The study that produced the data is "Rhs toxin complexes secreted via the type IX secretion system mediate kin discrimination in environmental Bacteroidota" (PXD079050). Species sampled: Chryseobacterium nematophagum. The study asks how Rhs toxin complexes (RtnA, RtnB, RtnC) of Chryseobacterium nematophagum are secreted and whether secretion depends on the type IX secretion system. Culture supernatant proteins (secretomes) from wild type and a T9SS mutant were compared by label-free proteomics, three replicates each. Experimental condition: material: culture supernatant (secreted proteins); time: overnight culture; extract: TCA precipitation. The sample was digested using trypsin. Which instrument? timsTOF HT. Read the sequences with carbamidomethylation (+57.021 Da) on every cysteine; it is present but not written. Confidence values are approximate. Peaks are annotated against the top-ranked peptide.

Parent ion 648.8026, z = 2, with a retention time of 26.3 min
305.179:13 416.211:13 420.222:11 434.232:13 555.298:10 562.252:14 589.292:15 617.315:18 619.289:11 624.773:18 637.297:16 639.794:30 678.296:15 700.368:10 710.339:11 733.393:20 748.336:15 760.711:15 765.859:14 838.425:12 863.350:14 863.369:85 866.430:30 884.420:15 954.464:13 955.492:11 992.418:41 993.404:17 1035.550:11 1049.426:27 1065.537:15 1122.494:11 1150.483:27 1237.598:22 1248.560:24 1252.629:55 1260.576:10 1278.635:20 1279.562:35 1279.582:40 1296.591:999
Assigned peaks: 305.179 y3, 434.232 y4, 678.296 y6, 993.404 y8, 619.289 b4, 748.336 b5, 863.369 b6, 992.418 b7, 1049.426 b8, 1150.483 b9, 416.211 y4-H2O, 639.794 parent-H2O(2+)
Candidates, best first: {"FRWEEDEGTK": "99%"}
Modifications: none
Monoisotopic mass: 1295.5782 Da
Bonds covered: 7 of 9
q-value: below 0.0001
Precursor neutral mass: 1295.591 Da
Stretches of unproven order: F1-R2, W3-E4